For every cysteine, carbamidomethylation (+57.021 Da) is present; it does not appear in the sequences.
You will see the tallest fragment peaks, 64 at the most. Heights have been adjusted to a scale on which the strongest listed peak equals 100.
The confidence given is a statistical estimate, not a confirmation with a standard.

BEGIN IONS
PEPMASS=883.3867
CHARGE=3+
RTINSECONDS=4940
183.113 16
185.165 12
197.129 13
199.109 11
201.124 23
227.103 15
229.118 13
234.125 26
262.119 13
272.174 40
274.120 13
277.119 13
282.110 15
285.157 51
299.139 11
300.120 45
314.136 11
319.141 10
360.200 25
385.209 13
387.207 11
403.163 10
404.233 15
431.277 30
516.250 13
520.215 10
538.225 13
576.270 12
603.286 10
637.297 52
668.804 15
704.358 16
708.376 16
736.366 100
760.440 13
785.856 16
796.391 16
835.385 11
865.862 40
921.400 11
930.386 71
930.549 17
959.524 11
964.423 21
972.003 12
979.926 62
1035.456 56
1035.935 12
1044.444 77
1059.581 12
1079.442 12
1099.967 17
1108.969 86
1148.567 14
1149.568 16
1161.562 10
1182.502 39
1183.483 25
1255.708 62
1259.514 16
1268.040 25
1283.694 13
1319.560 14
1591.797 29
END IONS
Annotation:
360.200 → y3
603.286 → y5
835.385 → y7
964.423 → y8
1079.442 → y9
668.804 → y11 2+
785.856 → y13 2+
865.862 → y14 2+
930.386 → y15 2+
979.926 → y16 2+
1044.444 → y17 2+
1108.969 → y18 2+
1182.502 → y19 2+
1268.040 → y21 2+
285.157 → b3
1319.560 → y11-NH3
1035.456 → y17-H2O 2+
1035.935 → y17-NH3 2+
1099.967 → y18-H2O 2+
1259.514 → y21-NH3 2+
201.124 → internal EV-CO
229.118 → internal EV
234.125 → internal NF-CO
262.119 → internal NF
277.119 → internal FE
319.141 → internal GNF
Interpretation: LGNFEEVECSFTRDEMTNEANR (firm, 99%)
Precursor mass error: +3.9 ppm
Matched intensity: 50%
Cleavages seen: 14 of 21
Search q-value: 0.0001
Source protein: Putative NAD(P) oxidoreductase, FAD-containing subunit (KsCSTR_46790, Q1PW50)
Organism: Kuenenia stuttgartiensis
Neutral mass: 2647.138 Da

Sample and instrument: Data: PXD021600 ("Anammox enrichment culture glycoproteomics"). Organisms in this study: Candidatus Kuenenia stuttgartensis and Candidatus Brocadia sapporoensis. enzyme=trypsin. Instrument: Q Exactive; fragmentation: HCD.